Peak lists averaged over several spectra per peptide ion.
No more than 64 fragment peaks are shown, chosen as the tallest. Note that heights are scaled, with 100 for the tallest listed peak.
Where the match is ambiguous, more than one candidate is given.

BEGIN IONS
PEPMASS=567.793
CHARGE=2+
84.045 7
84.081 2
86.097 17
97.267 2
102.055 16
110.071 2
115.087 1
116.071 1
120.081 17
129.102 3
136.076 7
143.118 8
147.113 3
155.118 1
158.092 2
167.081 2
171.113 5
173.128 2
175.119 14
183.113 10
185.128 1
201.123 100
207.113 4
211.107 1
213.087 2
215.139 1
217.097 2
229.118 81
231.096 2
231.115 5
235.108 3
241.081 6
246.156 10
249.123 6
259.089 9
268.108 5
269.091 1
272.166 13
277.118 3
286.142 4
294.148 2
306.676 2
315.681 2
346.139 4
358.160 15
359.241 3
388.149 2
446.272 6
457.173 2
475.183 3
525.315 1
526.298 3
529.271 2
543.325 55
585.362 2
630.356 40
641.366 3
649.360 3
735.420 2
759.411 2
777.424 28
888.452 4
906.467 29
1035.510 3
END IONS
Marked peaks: y1 +R 175.119; y2 +A 246.156; y3 +I 359.241; y4 +S 446.272; y5 +P 543.325; y5++ 272.166; y6 +S 630.356; y6++ 315.681; y7 +F 777.424; y8 +E 906.467; y9 +E 1035.510; b2 +VE 229.118; b3 +E 358.160; y1-NH3 158.092; y5-H2O 525.315; y5-NH3 526.298; y6-H2O++ 306.676; y7-H2O 759.411; y8-H2O 888.452; b2-H2O 211.107; a2 201.123; internal IA 185.128; internal FS-CO 207.113; internal FS-H2O 217.097; internal EE-CO 231.096; internal FS 235.108; internal EE-H2O 241.081; internal EF-CO 249.123; internal EE 259.089; internal EF 277.118; imm E-H2O 84.045; imm L/I 86.097; imm E 102.055; imm F 120.081
Top candidate: VEEFSPSIAR
Chance of being right: 99%
Chemical formula: C50H79N13O17
Intensity explained: 85%
Cleavages seen: 9 of 9

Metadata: The specimen is from Escherichia coli. For these spectra the fragmentation method was HCD.